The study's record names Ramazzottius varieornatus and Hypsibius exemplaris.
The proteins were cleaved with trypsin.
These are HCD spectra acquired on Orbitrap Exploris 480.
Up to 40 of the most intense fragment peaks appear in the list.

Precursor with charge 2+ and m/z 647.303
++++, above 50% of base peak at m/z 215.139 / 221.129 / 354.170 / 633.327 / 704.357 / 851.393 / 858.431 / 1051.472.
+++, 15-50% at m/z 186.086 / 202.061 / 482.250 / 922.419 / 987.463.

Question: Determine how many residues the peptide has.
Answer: Length: 11 residues.

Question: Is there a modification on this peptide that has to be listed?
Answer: Yes, it is modified: oxidation on M5.

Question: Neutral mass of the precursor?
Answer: Result 1292.591 Da; calc: (m/z − 1.00728) × 2.

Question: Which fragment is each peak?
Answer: 215.139 -> a2 | 354.170 -> b3-H2O | 704.357 -> y6 | 851.393 -> y7 | 858.431 -> y8-CH4SO | 1051.472 -> y9

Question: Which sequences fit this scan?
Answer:
1. ELEAM[Oxidation]ADELTR (high)

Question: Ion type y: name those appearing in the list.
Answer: y6, y7 and y9.

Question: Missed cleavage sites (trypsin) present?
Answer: None.

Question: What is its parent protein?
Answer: Spectrin beta chain, non-erythrocytic 5 (BV898_18576, A0A9X6NHU7, Hypsibius exemplaris), residues 459 to 469.